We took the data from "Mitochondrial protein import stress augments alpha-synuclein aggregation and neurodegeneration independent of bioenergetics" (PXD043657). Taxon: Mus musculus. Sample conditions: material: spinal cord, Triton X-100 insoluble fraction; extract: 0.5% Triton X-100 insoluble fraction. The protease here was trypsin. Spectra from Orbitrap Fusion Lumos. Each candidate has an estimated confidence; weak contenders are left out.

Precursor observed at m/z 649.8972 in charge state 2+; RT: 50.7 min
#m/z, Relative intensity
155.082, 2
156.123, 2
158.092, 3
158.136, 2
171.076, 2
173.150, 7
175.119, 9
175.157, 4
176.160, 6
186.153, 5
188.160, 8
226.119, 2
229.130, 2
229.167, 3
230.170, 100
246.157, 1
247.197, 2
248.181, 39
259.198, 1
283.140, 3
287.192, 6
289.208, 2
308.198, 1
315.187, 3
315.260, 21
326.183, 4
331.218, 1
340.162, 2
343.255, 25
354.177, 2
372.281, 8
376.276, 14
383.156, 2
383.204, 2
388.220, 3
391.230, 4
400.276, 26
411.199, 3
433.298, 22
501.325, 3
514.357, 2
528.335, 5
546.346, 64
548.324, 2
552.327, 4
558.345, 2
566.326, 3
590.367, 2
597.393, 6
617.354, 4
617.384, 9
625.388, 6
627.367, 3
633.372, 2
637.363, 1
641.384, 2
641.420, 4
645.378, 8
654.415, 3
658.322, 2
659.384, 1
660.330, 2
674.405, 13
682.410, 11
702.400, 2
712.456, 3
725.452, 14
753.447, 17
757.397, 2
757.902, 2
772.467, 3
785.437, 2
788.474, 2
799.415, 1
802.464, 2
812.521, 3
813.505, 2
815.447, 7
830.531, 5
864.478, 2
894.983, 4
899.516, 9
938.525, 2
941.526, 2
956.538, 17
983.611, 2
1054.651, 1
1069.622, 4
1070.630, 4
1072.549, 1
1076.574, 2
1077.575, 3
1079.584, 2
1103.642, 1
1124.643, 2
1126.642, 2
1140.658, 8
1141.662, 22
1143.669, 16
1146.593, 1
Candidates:
  (tmt)-LGPQGAP(ox)GK(tmt) (prob. 0.45)
  (tmt)-IGPQGAP(ox)GK(tmt) (prob. 0.45)
Assigned peaks under the best match: cleaved tag (230.170), int(GPQ) (283.140), a1 (315.260), int(GPQG) (340.162), b1 (343.255), int(PQGA) (354.177), a2 (372.281), y1 (376.276), b2 (400.276), y2 (433.298), y3-H2O (528.335), y3 (546.346), a4 (597.393), y4 (617.384), b4 (625.388), p-NH3 2+ (641.384), a5 (654.415), y5 (674.405), b5 (682.410), a6 (725.452), b6 (753.447), y6-NH3 (785.437), y6 (802.464), y7 (899.516), y8 (956.538)